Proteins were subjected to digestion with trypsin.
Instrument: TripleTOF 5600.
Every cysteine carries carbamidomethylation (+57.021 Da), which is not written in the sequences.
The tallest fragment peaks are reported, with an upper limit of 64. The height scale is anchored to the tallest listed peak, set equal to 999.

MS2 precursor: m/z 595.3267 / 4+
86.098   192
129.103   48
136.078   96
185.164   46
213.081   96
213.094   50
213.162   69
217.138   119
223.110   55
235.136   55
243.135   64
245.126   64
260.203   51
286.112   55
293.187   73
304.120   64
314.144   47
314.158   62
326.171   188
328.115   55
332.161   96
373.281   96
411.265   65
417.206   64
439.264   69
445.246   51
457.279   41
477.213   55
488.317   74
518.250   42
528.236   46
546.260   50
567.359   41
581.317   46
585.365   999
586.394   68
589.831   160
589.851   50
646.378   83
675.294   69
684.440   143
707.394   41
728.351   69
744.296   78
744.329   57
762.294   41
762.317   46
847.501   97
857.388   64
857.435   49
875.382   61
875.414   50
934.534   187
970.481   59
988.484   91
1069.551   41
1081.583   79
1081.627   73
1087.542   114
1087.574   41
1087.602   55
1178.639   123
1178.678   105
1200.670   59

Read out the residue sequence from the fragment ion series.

At charge 4+, a precursor m/z of 595.3267 gives a neutral mass of 2377.278 Da.

y ions in order from the C-terminus, measured from water plus a proton (19.018):
y2 260.203: +241.185 = maybe K + L/I; order not shown
y3 373.281: +113.078 = L/I
y4 488.317: +115.036 = D
y5 585.365: +97.048 = P
y6 684.440: +99.075 = V
y7 847.501: +163.061 = Y
y8 934.534: +87.033 = S
y9 1081.583: +147.049 = F
y10 1178.639: +97.056 = P
Delta (MH+ - last y): 1199.65 = a gap, not read here

Start at 1.007 (a proton) and follow the b series from the N-terminus:
b ion 304.120: +303.113 = a gap, not read here
b ion 417.206: +113.086 = L/I
b ion 675.294: +258.088 = a mass that would fit E + E
b ion 762.317: +87.023 = S
b ion 875.414: +113.097 = L/I
b ion 988.484: +113.070 = L/I
b ion 1087.542: +99.058 = V

Across the two ladders, b 1087.542 to the complement of y 1178.639: 113.11 = L/I

These singly charged ions give only part of the sequence: [303.113 Da]L[258.088 Da]SLLVLPFSYVPDL[241.185 Da]. L stands for leucine or isoleucine, which have the same mass.

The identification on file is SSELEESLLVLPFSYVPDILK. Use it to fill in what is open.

SSE accounts for the 303.113 gap (calc. 303.107).
EE accounts for the 258.088 gap (calc. 258.085).
LK accounts for the 241.185 gap (calc. 241.179).
Calculated mass 2377.267 Da; observed 2377.278 Da.

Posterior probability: 99%
Ion assignments: 86.098 imm. L/I, 129.103 y1-H2O+, 136.078 imm. Y, 213.162 int LV, 243.135 int EL, 260.203 y2+, 286.112 b3-H2O+, 293.187 y5++, 304.120 b3+, 332.161 int PFS, 373.281 y3+, 417.206 b4+, 445.246 int LPFS, 488.317 y4+, 528.236 b5-H2O+, 567.359 y5-H2O+, 581.317 y10-NH3++, 585.365 y5+, 589.831 y10++, 646.378 y11++, 675.294 b6+, 684.440 y6+, 744.296 b7-H2O+, 762.317 b7+, 847.501 y7+, 857.388 b8-H2O+, 875.414 b8+, 934.534 y8+, 970.481 b9-H2O+, 988.484 b9+, 1069.551 b10-H2O+, 1081.583 y9+, 1087.542 b10+, 1178.639 y10+, 1200.670 b11+